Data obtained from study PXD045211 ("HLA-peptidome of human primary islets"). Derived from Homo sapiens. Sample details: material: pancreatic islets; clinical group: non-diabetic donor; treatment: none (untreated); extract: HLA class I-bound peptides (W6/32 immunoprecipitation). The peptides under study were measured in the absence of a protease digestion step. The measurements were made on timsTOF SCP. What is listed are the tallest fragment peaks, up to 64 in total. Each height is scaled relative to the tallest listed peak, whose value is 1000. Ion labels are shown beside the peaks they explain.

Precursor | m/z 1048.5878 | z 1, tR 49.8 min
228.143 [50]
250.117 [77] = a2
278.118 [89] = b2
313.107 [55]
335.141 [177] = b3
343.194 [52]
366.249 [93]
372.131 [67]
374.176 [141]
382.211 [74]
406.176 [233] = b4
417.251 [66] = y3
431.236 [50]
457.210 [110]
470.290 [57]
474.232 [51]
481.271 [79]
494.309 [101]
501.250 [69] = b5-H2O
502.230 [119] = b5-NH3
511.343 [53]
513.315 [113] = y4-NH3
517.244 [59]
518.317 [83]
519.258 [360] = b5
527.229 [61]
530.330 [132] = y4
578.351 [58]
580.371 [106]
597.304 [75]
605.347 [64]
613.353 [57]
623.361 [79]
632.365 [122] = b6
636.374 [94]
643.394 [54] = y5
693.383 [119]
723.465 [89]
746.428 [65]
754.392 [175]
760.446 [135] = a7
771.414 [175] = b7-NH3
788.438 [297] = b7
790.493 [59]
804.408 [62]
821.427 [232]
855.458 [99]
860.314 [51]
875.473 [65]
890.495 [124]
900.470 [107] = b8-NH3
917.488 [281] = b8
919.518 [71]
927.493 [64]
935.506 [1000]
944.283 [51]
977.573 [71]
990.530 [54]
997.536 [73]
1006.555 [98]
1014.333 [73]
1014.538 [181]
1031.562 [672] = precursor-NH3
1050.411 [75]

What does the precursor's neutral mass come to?
Neutral mass = 1 × (m/z − 1.00728) = 1047.581 Da.

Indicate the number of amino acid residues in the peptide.
Residue count: 9.

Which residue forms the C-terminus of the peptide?
L/I (leucine or isoleucine).

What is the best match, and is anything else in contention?
NYGALLREL (98%)

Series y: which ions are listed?
y3, y4 and y5.

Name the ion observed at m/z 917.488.
m/z 917.488 = b8; the first 8 residues (NYGALLRE), charge 1+.